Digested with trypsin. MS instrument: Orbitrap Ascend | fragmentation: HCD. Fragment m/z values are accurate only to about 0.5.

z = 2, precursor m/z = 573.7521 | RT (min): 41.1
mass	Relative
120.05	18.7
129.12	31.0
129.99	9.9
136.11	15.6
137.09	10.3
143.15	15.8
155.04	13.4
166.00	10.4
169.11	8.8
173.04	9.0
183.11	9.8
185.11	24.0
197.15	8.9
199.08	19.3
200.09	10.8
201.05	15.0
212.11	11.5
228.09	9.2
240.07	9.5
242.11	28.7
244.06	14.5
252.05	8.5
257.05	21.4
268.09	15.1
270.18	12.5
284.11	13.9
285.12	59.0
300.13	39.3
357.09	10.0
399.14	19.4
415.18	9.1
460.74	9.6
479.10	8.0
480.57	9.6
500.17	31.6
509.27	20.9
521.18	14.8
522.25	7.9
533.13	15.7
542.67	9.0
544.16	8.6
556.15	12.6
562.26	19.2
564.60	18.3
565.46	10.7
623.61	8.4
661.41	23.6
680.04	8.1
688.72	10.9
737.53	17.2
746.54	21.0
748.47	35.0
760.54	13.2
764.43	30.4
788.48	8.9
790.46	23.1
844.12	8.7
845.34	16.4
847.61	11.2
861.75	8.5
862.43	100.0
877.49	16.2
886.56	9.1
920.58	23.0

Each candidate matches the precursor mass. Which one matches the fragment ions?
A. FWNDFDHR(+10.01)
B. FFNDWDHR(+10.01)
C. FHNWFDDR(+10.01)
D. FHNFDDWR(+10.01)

C, i.e. FHNWFDDR(+10.01).

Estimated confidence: secure
Fragment ions:
y(1)	185.11
a(2)	257.05
b(2)	285.12
y(2)	300.13
b(3)	399.14
y(3)	415.18
y(7)++	500.17
y(4)	562.26
y(5)	748.47
y(6)-NH3	845.34
y(6)	862.43